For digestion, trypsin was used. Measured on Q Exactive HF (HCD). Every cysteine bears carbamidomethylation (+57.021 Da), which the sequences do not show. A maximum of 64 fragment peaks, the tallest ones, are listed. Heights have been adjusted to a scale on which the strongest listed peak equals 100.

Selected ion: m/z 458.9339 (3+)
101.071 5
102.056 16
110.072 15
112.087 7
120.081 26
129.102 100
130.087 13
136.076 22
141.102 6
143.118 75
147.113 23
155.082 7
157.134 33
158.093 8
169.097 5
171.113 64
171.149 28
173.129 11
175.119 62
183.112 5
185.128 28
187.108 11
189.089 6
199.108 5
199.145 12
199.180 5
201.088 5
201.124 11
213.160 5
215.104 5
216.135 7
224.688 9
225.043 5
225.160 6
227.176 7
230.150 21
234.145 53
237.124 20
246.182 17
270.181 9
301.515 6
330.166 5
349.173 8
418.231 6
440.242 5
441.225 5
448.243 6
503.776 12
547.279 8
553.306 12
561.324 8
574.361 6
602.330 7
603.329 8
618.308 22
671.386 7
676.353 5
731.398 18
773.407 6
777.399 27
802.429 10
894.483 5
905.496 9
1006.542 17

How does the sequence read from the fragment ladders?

In neutral form, the 3+ precursor at m/z 458.9339 has a mass of 1373.780 Da.

y fragments, read from the C-terminus, starting with one water and one proton (19.018):
y1 147.113: +128.095 = K
y2 234.145: +87.032 = S
y3 349.173: +115.028 = D
y4 448.243: +99.070 = V
y5 561.324: +113.081 = L/I
y6 676.353: +115.029 = D
y7 777.399: +101.046 = T
y8 905.496: +128.097 = K
y9 1006.542: +101.046 = T
Whole peptide (MH+) minus the last y ion: 368.25 = a gap of unknown composition

Reading from the N-terminal end, the b series starts at a proton (1.007):
b2 171.113: +170.106 = a gap that could be A + V, or G + L/I
b3 270.181: +99.068 = V

From b 270.181, y 1006.542 and the neutral mass: 99.07 = V

Sequence with mass gaps: [gap 170.106]VVTKTDLVDSK. Each L may be isoleucine.

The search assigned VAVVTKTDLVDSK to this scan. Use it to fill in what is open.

170.106 = VA (calculated 170.106)
Calculated mass 1373.777 Da; observed 1373.780 Da.

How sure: almost certain, 99%
Matched peaks:
147.113 → y(1)
234.145 → y(2)
349.173 → y(3)
448.243 → y(4)
561.324 → y(5)
676.353 → y(6)
777.399 → y(7)
905.496 → y(8)
1006.542 → y(9)
503.776 → y(9)++
553.306 → y(10)++
171.113 → b(2)
270.181 → b(3)
129.102 → y(1)-H2O
130.087 → y(1)-NH3
216.135 → y(2)-H2O
330.166 → y(6)-NH3++
143.118 → a(2)